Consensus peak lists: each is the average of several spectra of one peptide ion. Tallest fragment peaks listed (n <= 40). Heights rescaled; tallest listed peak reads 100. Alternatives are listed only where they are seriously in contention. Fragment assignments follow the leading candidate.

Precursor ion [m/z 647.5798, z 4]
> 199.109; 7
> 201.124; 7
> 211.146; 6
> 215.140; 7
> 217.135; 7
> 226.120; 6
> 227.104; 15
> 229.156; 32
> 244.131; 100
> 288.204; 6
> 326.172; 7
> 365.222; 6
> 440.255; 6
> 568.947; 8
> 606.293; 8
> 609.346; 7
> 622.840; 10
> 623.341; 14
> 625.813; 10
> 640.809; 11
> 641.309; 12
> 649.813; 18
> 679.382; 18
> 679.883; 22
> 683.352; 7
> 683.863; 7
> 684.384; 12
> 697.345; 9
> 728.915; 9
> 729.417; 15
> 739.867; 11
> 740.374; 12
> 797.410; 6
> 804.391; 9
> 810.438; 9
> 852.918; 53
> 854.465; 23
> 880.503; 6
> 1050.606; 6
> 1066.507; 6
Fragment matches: 852.918 [y13^2], 740.374 [y11^2 13C], 739.867 [y11^2], 625.813 [y9^2], 804.391 [y12^2], 568.947 [y13^3], 288.204 [y2]
Match: ANLDLASVVPELDMYDRNWPIR (prob. 60%)

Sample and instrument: The sample comes from Escherichia coli. MS2 fragmentation method: HCD.